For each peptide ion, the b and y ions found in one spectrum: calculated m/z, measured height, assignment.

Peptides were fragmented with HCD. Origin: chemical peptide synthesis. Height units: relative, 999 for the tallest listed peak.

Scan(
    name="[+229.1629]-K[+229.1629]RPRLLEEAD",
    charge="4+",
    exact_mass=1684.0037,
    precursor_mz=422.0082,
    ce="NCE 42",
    peakList=[
    (134.045, 999, "y1"),
    (205.082, 120, "y2"),
    (248.515, 80, "b2 3+"),
    (294.218, 60, "b1 2+"),
    (332.899, 320, "b4 3+"),
    (370.594, 190, "b5 3+"),
    (372.268, 110, "b2 2+"),
    (408.289, 240, "b6 3+"),
    (420.795, 50, "b3 2+"),
    (451.303, 789, "b7 3+"),
    (494.317, 260, "b8 3+"),
    (498.845, 60, "b4 2+"),
    (555.387, 60, "b5 2+"),
    (587.428, 20, "b1"),
    (611.929, 50, "b6 2+"),
    (676.451, 90, "b7 2+")
]
)

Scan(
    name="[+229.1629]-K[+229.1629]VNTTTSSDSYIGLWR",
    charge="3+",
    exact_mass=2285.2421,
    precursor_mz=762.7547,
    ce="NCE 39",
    peakList=[
    (175.119, 999, "y1"),
    (294.218, 490, "b1 2+"),
    (343.752, 260, "b2 2+"),
    (361.198, 230, "y2"),
    (400.773, 889, "b3 2+"),
    (451.297, 589, "b4 2+"),
    (474.282, 80, "y3"),
    (501.821, 609, "b5 2+"),
    (531.304, 460, "y4"),
    (552.345, 490, "b6 2+"),
    (587.428, 230, "b1"),
    (595.861, 250, "b7 2+"),
    (639.377, 100, "b8 2+"),
    (644.388, 310, "y5"),
    (686.497, 60, "b2"),
    (696.890, 989, "b9 2+"),
    (740.406, 869, "b10 2+"),
    (800.539, 110, "b3"),
    (807.451, 150, "y6"),
    (821.938, 220, "b11 2+"),
    (878.480, 100, "b12 2+"),
    (894.483, 909, "y7"),
    (901.587, 50, "b4"),
    (906.991, 80, "b13 2+"),
    (963.533, 30, "b14 2+"),
    (1002.635, 50, "b5"),
    (1009.510, 130, "y8"),
    (1056.573, 90, "b15 2+"),
    (1096.542, 200, "y9"),
    (1183.574, 220, "y10"),
    (1284.622, 150, "y11"),
    (1385.670, 100, "y12"),
    (1392.773, 30, "b9"),
    (1486.717, 40, "y13"),
    (1600.760, 40, "y14")
]
)

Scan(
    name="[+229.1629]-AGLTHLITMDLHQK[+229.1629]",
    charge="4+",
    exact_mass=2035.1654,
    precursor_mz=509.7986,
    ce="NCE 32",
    peakList=[
    (252.671, 10, "y2 2+"),
    (301.207, 10, "b1"),
    (321.200, 450, "y3 2+"),
    (355.213, 999, "b5 2+"),
    (358.229, 50, "b2"),
    (376.276, 400, "y1"),
    (377.742, 490, "y4 2+"),
    (411.755, 539, "b6 2+"),
    (435.256, 70, "y5 2+"),
    (468.297, 210, "b7 2+"),
    (471.313, 180, "b3"),
    (488.945, 110, "y10 3+"),
    (500.776, 130, "y6 2+"),
    (504.334, 869, "y2"),
    (511.620, 50, "b12 3+"),
    (518.821, 140, "b8 2+"),
    (522.627, 10, "y11 3+"),
    (551.300, 470, "y7 2+"),
    (572.361, 689, "b4"),
    (584.341, 20, "b9 2+"),
    (607.842, 659, "y8 2+"),
    (641.393, 240, "y3"),
    (641.855, 799, "b10 2+"),
    (664.384, 390, "y9 2+"),
    (698.397, 70, "b11 2+"),
    (709.419, 220, "b5"),
    (732.913, 30, "y10 2+"),
    (754.477, 40, "y4"),
    (822.503, 40, "b6"),
    (869.504, 50, "y5"),
    (935.588, 10, "b7"),
    (1000.545, 30, "y6"),
    (1101.592, 30, "y7")
]
)

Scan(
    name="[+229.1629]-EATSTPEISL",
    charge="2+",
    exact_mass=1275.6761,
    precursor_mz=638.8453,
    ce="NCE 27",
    peakList=[
    (132.102, 90, "y1"),
    (219.134, 589, "y2"),
    (332.218, 110, "y3"),
    (531.298, 60, "b3"),
    (558.313, 190, "y5"),
    (618.330, 100, "b4"),
    (719.377, 869, "b5"),
    (945.473, 999, "b7"),
    (1058.557, 270, "b8")
]
)

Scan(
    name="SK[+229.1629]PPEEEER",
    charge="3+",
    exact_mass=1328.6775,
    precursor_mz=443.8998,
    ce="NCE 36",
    peakList=[
    (175.119, 170, "y1"),
    (271.679, 10, "b3 2+"),
    (304.162, 180, "y2"),
    (394.675, 360, "y6 2+"),
    (433.204, 70, "y3"),
    (443.201, 270, "y7 2+"),
    (445.297, 999, "b2"),
    (562.247, 210, "y4"),
    (691.289, 260, "y5"),
    (788.342, 909, "y6"),
    (885.395, 120, "y7")
]
)

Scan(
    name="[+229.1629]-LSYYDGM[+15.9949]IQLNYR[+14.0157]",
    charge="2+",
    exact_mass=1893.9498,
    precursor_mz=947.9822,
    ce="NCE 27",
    peakList=[
    (189.135, 170, "y1"),
    (343.254, 440, "b1"),
    (430.286, 170, "b2"),
    (466.241, 80, "y3"),
    (593.350, 200, "b3"),
    (756.413, 140, "b4"),
    (820.468, 50, "y6"),
    (871.440, 999, "b5"),
    (928.461, 50, "b6"),
    (1024.524, 559, "y8"),
    (1139.551, 90, "y9"),
    (1188.581, 90, "b8"),
    (1316.639, 80, "b9"),
    (1429.724, 50, "b10"),
    (1465.678, 60, "y11"),
    (1552.710, 200, "y12"),
    (1706.830, 90, "b12")
]
)

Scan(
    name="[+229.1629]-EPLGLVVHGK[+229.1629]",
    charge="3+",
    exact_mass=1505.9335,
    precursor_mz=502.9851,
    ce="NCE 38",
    peakList=[
    (285.682, 849, "y3 2+"),
    (335.216, 100, "y4 2+"),
    (359.213, 200, "b1"),
    (376.276, 130, "y1"),
    (384.750, 20, "y5 2+"),
    (433.297, 999, "y2"),
    (456.266, 40, "b2"),
    (469.803, 10, "y7 2+"),
    (537.829, 10, "b8 2+"),
    (569.350, 70, "b3"),
    (570.356, 579, "y3"),
    (574.871, 40, "y9 2+"),
    (626.371, 529, "b4"),
    (669.424, 170, "y4"),
    (739.455, 619, "b5"),
    (768.493, 30, "y5"),
    (838.524, 330, "b6"),
    (937.592, 110, "b7"),
    (938.598, 60, "y7")
]
)

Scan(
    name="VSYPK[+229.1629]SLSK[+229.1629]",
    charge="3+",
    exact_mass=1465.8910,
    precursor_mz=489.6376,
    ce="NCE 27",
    peakList=[
    (187.108, 40, "b2"),
    (376.276, 90, "y1"),
    (402.744, 10, "b5 2+"),
    (463.308, 450, "y2"),
    (502.803, 20, "b7 2+"),
    (510.845, 70, "y5 2+"),
    (559.371, 999, "y6 2+"),
    (576.392, 50, "y3"),
    (640.903, 140, "y7 2+"),
    (663.424, 60, "y4"),
    (684.419, 130, "y8 2+")
]
)